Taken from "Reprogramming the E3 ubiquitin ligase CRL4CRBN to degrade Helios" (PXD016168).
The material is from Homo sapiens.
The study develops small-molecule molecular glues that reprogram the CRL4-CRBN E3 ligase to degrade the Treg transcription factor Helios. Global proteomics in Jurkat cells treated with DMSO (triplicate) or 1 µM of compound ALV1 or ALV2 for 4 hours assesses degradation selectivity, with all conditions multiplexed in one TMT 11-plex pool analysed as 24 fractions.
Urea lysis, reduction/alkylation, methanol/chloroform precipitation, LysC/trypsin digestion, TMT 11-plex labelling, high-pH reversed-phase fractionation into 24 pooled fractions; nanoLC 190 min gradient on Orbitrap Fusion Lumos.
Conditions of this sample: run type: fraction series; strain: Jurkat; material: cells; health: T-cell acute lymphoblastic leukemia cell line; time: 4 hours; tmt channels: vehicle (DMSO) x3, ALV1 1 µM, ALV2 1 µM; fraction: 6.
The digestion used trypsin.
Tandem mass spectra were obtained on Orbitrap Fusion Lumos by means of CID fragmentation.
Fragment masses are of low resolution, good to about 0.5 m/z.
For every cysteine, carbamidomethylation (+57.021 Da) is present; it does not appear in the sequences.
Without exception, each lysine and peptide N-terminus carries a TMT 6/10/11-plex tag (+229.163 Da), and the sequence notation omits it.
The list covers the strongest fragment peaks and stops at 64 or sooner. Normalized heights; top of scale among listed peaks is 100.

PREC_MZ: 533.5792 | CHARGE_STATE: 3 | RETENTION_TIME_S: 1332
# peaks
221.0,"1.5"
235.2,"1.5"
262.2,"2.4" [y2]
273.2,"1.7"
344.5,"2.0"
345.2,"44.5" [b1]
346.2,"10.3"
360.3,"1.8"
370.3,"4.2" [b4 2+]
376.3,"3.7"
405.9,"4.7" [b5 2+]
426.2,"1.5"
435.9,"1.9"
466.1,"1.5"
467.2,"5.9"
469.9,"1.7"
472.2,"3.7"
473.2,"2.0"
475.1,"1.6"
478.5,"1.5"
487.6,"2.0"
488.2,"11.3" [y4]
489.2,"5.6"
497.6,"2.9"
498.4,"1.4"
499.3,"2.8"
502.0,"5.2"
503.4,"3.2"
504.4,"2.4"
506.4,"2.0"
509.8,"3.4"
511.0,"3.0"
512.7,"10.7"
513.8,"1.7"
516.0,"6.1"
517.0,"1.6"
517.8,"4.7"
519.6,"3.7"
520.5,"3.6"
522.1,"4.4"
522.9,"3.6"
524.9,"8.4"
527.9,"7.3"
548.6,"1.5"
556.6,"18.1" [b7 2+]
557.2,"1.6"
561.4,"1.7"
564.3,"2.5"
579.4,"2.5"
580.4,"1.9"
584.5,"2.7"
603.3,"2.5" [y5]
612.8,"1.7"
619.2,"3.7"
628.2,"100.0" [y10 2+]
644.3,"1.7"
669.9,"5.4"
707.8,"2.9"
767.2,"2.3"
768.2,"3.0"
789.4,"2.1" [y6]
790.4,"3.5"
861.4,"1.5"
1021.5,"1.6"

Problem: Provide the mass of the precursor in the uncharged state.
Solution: Taking the proton mass 1.00728 off the m/z and then multiplying by 3 gives 1597.716 Da.

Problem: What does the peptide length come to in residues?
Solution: 11 amino acid residues.

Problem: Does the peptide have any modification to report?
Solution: None.

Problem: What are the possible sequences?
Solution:
1. DPHCAWDPESR (0.98)